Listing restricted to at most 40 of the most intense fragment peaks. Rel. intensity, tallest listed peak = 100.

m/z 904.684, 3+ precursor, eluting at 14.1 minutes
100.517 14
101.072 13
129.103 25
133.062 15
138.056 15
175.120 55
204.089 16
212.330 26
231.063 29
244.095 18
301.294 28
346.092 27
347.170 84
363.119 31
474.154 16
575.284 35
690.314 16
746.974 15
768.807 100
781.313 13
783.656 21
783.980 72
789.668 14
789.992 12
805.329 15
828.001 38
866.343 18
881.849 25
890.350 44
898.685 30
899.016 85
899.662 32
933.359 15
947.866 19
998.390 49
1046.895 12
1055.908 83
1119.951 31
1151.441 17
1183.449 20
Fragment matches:
  768.81 y_14^2+
  899.02 precursor-NH3^3+
  347.17 y_3
  1055.91 y_19^2+
  175.12 y_1
  998.39 y_18^2+
  890.35 y_16^2+
  828.00 y_22^3+
  575.28 y_5
  1119.95 y_20^2+
  898.69 precursor-H2O^3+
  231.06 b_2
  346.09 b_3
  881.85 y_16-NH3^2+
  1183.45 b_21^2+
  947.87 y_17^2+
  866.34 y_23^3+
  244.10 internal DQ
  1151.44 y_10
  474.15 b_4
  690.31 y_6
  805.33 y_7
  933.36 b_8
  101.07 immonium Q
  781.31 b_14^2+
  1046.90 y_19-H2O^2+
Peptide call: N[Deamidated]DDQKDTDQDGRGDAC[Carbamidomethyl]DDDIDGDR [98%]
Modified residues: deamidation on N1 and carbamidomethylation on C16
Molecular formula: C100H154N34O53S
Explained intensity: 73%
Bond coverage: 15 of 23
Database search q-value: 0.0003
Source protein: Cartilage oligomeric matrix protein (COMP, P49747)
Position in protein: 356-379
Organism: Homo sapiens
Order not fixed by the main ion series: Q9-D10, G11-D14, A15-D17, I20-D21, G22-D23

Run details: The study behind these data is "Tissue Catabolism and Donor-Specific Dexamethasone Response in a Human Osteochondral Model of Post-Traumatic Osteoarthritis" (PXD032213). The sample derives from Homo sapiens. Experimental condition: material: explant culture medium; clinical group: normal (Collins grade 0-1); treatment: mechanical injury + TNF-alpha/IL-6/sIL-6R; dose: 60% strain impact; 25 ng/mL TNF-alpha + 50 ng/mL IL-6 + 250 ng/mL sIL-6R; time: pooled medium days 3-21; medium: low-glucose phenol red-free DMEM. Digest: trypsin. Instrument = Q Exactive HF-X; fragmentation = HCD.